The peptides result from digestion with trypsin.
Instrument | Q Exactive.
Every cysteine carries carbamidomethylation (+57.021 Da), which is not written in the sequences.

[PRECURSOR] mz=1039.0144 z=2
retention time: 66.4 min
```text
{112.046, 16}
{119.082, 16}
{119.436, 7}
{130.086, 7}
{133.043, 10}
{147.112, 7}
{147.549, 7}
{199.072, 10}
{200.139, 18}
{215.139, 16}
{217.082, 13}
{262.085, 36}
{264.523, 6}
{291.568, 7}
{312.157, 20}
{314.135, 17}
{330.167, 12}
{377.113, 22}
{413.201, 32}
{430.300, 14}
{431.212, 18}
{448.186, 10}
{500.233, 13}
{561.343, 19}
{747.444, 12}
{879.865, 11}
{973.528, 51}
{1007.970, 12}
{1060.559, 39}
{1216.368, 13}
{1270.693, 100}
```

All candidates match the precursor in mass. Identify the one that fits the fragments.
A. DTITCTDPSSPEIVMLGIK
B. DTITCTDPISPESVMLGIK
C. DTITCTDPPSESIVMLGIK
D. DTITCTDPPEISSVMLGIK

B

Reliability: almost certain
Labelled peaks: 130.086 -> y1-NH3, 133.043 -> immonium C(cam), 147.112 -> y1, 199.072 -> b2-H2O, 215.139 -> TI internal, 217.082 -> b2, 262.085 -> TC internal, 312.157 -> b3-H2O, 314.135 -> TDP internal, 330.167 -> b3, 377.113 -> CTD internal, 413.201 -> b4-H2O, 430.300 -> y4, 431.212 -> b4, 561.343 -> y5, 747.444 -> y7, 973.528 -> y9, 1060.559 -> y10, 1270.693 -> y12